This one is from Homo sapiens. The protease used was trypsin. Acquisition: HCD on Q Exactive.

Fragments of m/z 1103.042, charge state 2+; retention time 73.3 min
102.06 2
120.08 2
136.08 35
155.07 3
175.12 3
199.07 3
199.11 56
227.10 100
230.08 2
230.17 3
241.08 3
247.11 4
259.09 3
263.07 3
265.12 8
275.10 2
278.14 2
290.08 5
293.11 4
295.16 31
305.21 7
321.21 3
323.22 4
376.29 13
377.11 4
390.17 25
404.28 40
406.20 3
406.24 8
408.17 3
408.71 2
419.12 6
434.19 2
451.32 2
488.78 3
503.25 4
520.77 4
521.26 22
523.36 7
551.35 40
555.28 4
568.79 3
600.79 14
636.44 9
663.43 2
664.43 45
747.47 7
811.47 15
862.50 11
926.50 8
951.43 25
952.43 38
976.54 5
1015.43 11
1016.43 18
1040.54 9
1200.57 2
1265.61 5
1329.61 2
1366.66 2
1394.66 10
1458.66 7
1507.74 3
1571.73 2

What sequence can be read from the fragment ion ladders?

The neutral mass calculated from the precursor m/z 1103.042 and charge 2+ is 2204.069 Da.

Reading from the N-terminal end, the b series starts at a proton (1.007):
b1 404.28: +403.27 = V with the terminal +304.21
b2 551.35: +147.07 = F
b3 664.43: +113.08 = L/I
b4 811.47: +147.04 = M(+15.99)
b5 926.50: +115.03 = D
b6 1040.54: +114.04 = N
b7 1200.57: +160.03 = C(+57.02)
b8 1329.61: +129.04 = E
b9 1458.66: +129.05 = E
b10 1571.73: +113.07 = L/I
Delta mass, final b ion to full peptide (MH+ minus water): 615.34 = a stretch that the mass alone does not identify

These steps get as far as [TMTpro]-VFLM[Oxidation]DNC[Carbamidomethyl]EEL{615.34}, leaving the gaps open. L is written for L/I.

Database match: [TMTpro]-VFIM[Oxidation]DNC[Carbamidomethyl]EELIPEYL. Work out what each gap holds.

615.34 Da is IPEYL, whose residues add up to 615.327.
Calculated mass 2204.071 Da; observed 2204.069 Da.

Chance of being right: 0.99
Labelled peaks: [(227.10, "int PE"), (199.11, "int PE-CO"), (664.43, "b3"), (404.28, "b1"), (551.35, "b2"), (136.08, "Y immonium"), (295.16, "y2"), (390.17, "int PEY"), (521.26, "y4"), (811.47, "b4"), (376.29, "a1"), (862.50, "b5-CH4SO"), (1394.66, "b9-CH4SO"), (636.44, "a3"), (1040.54, "b6"), (926.50, "b5"), (265.12, "int EY-CO"), (1458.66, "b9"), (305.21, "tag ion"), (523.36, "a2"), (747.47, "b4-CH4SO"), (419.12, "int C[Carbamidomethyl]EE"), (976.54, "b6-CH4SO"), (290.08, "int C[Carbamidomethyl]E"), (1265.61, "b8-CH4SO"), (503.25, "y4-H2O"), (377.11, "int M[Oxidation]DN"), (293.11, "int EY"), (259.09, "int EE"), (1507.74, "b10-CH4SO"), (241.08, "int EE-H2O"), (263.07, "int M[Oxidation]D"), (406.20, "y3-H2O"), (102.06, "E immonium"), (1571.73, "b10"), (120.08, "F immonium"), (230.08, "int DN"), (1200.57, "b7"), (1329.61, "b8"), (275.10, "int EY-H2O")]